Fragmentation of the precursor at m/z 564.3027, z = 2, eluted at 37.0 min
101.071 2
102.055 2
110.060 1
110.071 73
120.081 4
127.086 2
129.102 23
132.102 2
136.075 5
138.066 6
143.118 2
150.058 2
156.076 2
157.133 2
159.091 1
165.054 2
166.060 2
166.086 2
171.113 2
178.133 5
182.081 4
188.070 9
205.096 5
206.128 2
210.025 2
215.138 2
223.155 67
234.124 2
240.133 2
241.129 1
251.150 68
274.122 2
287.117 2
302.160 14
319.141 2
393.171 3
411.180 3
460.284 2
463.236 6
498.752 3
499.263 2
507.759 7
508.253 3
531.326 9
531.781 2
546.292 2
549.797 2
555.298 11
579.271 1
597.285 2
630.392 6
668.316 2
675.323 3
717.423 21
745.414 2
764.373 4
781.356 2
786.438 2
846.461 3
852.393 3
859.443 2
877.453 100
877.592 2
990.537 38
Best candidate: HLC[Carbamidomethyl]SVATRAL [99%]
Calculated mass: 1126.5917 Da
Precursor error: -0.8 ppm
Bonds covered: 8 of 9
Precursor neutral mass: 1126.591 Da
Peaks accounted for: 110.071: immonium H, 132.102: y1, 143.118: internal VA-CO, 171.113: internal VA, 223.155: a2, 251.150: b2, 274.122: internal LC[Carbamidomethyl], 393.171: b3-H2O, 411.180: b3, 460.284: y4, 463.236: b8++, 498.752: b9++, 531.326: y5, 555.298: precursor-H2O++, 579.271: b5-H2O, 597.285: b5, 630.392: y6, 668.316: b6, 717.423: y7, 859.443: y8-H2O, 877.453: y8, 990.537: y9

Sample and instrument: The sample material stems from Homo sapiens. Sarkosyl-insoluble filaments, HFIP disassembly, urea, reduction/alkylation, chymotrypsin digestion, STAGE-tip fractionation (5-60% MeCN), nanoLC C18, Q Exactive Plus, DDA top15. The digestion used chymotrypsin. Tandem mass spectra were obtained on Q Exactive Plus by means of HCD fragmentation.